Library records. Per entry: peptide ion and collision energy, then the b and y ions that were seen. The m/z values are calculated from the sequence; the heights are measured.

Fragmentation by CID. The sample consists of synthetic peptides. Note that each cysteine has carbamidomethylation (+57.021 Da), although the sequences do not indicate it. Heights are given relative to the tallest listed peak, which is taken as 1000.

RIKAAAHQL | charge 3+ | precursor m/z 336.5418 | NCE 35
BEGIN PEAKS
132.102  27 "y1"
199.647  27 "b3^2+"
234.632  123 "y4^2+"
260.160  82 "y2"
270.192  110 "b2"
270.684  14 "b5^2+"
305.669  205 "y6^2+"
374.732  1000 "b7^2+"
398.287  247 "b3"
438.762  507 "b8^2+"
468.257  137 "y4"
469.325  55 "b4"
539.294  82 "y5"
540.362  27 "b5"
610.331  27 "y6"
611.399  14 "b6"
END PEAKS

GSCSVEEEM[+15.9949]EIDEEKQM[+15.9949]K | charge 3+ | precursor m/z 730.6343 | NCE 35
BEGIN PEAKS
305.091  20 "b3"
392.123  10 "b4"
404.697  10 "y6^2+"
462.211  30 "y7^2+"
491.192  60 "b5"
583.274  10 "y9^2+"
620.234  20 "b6"
656.792  20 "y10^2+"
679.344  20 "y5"
721.313  90 "y11^2+"
749.277  10 "b7"
785.834  220 "y12^2+"
850.355  1000 "y13^2+"
899.890  340 "y14^2+"
943.406  690 "y15^2+"
1023.421  240 "y16^2+"
1025.355  10 "b9"
END PEAKS

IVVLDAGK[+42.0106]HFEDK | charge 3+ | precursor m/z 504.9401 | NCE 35
BEGIN PEAKS
213.160  90 "b2"
312.228  20 "b3"
487.241  60 "y8^2+"
488.285  20 "b9^2+"
540.339  10 "b5"
544.754  30 "y9^2+"
601.296  90 "y10^2+"
626.340  10 "b11^2+"
650.830  1000 "y11^2+"
683.854  10 "b12^2+"
700.364  70 "y12^2+"
END PEAKS

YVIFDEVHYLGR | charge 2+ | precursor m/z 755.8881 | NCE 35
BEGIN PEAKS
232.140  97 "y2"
263.139  278 "b2"
345.224  167 "y3"
376.223  208 "b3"
437.233  28 "y7^2+"
494.746  56 "y8^2+"
508.288  569 "y4"
523.292  42 "b4"
568.280  319 "y9^2+"
624.822  1000 "y10^2+"
638.318  83 "b5"
645.347  819 "y5"
674.356  194 "y11^2+"
744.415  292 "y6"
767.361  56 "b6"
866.429  111 "b7"
873.458  389 "y7"
988.485  639 "y8"
1003.488  347 "b8"
1135.553  792 "y9"
1166.552  167 "b9"
1248.637  403 "y10"
1279.636  181 "b10"
1336.657  42 "b11"
END PEAKS

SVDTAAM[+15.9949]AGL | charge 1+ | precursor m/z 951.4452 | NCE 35
BEGIN PEAKS
407.196  120 "y4"
478.233  150 "y5"
545.257  60 "b6"
549.270  100 "y6"
650.318  110 "y7"
692.292  420 "b7"
763.329  1000 "b8"
765.345  200 "y8"
820.351  510 "b9"
864.413  10 "y9"
END PEAKS

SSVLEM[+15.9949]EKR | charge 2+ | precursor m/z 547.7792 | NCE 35
BEGIN PEAKS
175.071  20 "b2"
274.140  30 "b3"
303.214  60 "y2"
387.224  20 "b4"
411.213  80 "y6^2+"
432.257  20 "y3"
460.723  110 "b8^2+"
504.263  30 "y8^2+"
516.266  1000 "b5"
579.292  60 "y4"
708.334  120 "y5"
792.344  30 "b7"
821.419  110 "y6"
920.439  30 "b8"
END PEAKS

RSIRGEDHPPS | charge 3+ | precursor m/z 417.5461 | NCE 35
BEGIN PEAKS
203.103  60 "y2"
300.155  420 "y3"
350.198  30 "b6^2+"
407.712  190 "b7^2+"
476.241  1000 "b8^2+"
524.768  30 "b9^2+"
END PEAKS

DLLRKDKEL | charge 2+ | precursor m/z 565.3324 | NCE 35
BEGIN PEAKS
229.118  50 "b2"
261.145  20 "y2"
342.202  10 "b3"
371.216  30 "b6^2+"
389.239  130 "y3"
394.735  20 "y6^2+"
435.264  530 "b7^2+"
451.277  170 "y7^2+"
498.303  50 "b4"
499.785  770 "b8^2+"
504.266  50 "y4"
507.819  1000 "y8^2+"
626.398  130 "b5"
632.361  30 "y5"
741.425  300 "b6"
788.462  40 "y6"
869.520  190 "b7"
901.547  40 "y7"
END PEAKS

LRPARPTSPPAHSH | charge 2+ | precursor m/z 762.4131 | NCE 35
BEGIN PEAKS
270.192  127 "b2"
438.282  48 "b4"
537.314  16 "b10^2+"
543.776  222 "y10^2+"
627.821  222 "y12^2+"
641.362  79 "b12^2+"
645.310  79 "y6"
684.878  286 "b13^2+"
691.436  79 "b6"
705.871  222 "y13^2+"
732.342  841 "y7"
930.443  32 "y9"
1086.544  206 "y10"
1157.581  32 "y11"
1254.634  1000 "y12"
1368.750  32 "b13"
END PEAKS

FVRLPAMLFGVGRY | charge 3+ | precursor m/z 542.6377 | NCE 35
BEGIN PEAKS
182.081  30 "y1"
338.182  30 "y2"
349.685  170 "y6^2+"
395.204  420 "y3"
403.245  30 "b3"
406.227  70 "y7^2+"
408.233  100 "b7^2+"
464.775  530 "b8^2+"
471.747  140 "y8^2+"
494.272  330 "y4"
507.265  1000 "y9^2+"
516.329  160 "b4"
551.294  710 "y5"
555.792  20 "y10^2+"
566.820  230 "b10^2+"
612.334  10 "y11^2+"
613.382  10 "b5"
616.355  750 "b11^2+"
644.865  40 "b12^2+"
684.419  60 "b6"
690.384  30 "y12^2+"
698.362  330 "y6"
722.916  530 "b13^2+"
739.919  40 "y13^2+"
811.446  40 "y7"
815.460  90 "b7"
928.544  150 "b8"
942.487  10 "y8"
END PEAKS

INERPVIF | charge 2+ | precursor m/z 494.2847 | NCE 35
BEGIN PEAKS
166.086  250 "y1"
228.134  60 "b2"
279.170  170 "y2"
355.203  70 "b6^2+"
357.177  30 "b3"
380.721  10 "y6^2+"
411.745  900 "b7^2+"
437.743  20 "y7^2+"
475.292  140 "y4"
513.278  110 "b4"
631.393  70 "y5"
709.399  480 "b6"
760.435  210 "y6"
822.483  1000 "b7"
874.478  60 "y7"
END PEAKS

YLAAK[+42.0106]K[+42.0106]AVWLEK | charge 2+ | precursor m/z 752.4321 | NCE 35
BEGIN PEAKS
276.155  80 "y2"
277.155  130 "b2"
348.192  110 "b3"
389.239  270 "y3"
419.229  50 "b4"
543.321  120 "y8^2+"
575.319  1000 "y4"
578.840  150 "y9^2+"
589.334  210 "b5"
614.358  480 "y10^2+"
614.858  70 "b10^2+"
670.900  50 "y11^2+"
674.387  290 "y5"
745.424  410 "y6"
759.440  100 "b6"
830.477  210 "b7"
915.530  630 "y7"
929.545  670 "b8"
1085.635  340 "y8"
1115.625  320 "b9"
1156.672  420 "y9"
1227.710  400 "y10"
1228.709  320 "b10"
1357.751  260 "b11"
END PEAKS

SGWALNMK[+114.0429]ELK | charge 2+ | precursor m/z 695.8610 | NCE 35
BEGIN PEAKS
260.197  90 "y2"
331.140  310 "b3"
389.239  150 "y3"
402.177  400 "b4"
438.734  50 "y6^2+"
495.276  60 "y7^2+"
515.261  300 "b5"
530.795  120 "y8^2+"
566.266  150 "b9^2+"
622.808  170 "b10^2+"
623.834  490 "y9^2+"
629.304  220 "b6"
631.377  460 "y4"
652.345  250 "y10^2+"
760.345  160 "b7"
762.418  330 "y5"
876.461  1000 "y6"
989.545  660 "y7"
1002.483  180 "b8"
1060.582  500 "y8"
1131.525  210 "b9"
1244.609  300 "b10"
1246.661  30 "y9"
END PEAKS